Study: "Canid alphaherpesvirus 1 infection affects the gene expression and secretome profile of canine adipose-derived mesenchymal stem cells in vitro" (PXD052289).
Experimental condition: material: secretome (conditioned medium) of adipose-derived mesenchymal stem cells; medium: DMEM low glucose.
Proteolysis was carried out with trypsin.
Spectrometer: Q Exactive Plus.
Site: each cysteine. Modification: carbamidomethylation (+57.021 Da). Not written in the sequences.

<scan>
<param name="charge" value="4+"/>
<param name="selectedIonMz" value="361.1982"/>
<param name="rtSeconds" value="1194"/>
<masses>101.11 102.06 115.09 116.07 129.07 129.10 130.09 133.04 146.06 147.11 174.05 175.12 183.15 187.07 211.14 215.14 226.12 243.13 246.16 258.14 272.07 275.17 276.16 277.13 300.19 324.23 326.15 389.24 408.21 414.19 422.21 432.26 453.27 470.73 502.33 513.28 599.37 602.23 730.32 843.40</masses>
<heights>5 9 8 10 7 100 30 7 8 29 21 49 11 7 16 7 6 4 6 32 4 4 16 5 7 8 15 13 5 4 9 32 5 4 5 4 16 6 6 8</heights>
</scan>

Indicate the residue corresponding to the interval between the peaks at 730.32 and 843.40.
With a residue mass of 113.08, leucine or isoleucine (L/I) matches the gap of 113.08.

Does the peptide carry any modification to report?
No, nothing to report.

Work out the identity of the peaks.
ion	m/z
y1	147.11
y3	389.24
y4	502.33
y5	599.37
y5 2+	300.19
b2	258.14
b6	730.32
b7	843.40
b7 2+	422.21
b8 2+	470.73
y1-H2O	129.10
y1-NH3	130.09
a1	102.06
LPI internal	324.23
LPIE internal	453.27
imm K	101.11

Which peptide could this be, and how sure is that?
1. EKYDGHLPIEIK | very high, 99%

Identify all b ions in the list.
b2, b6, b7 and b8.

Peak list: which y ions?
y1, y3, y4 and y5.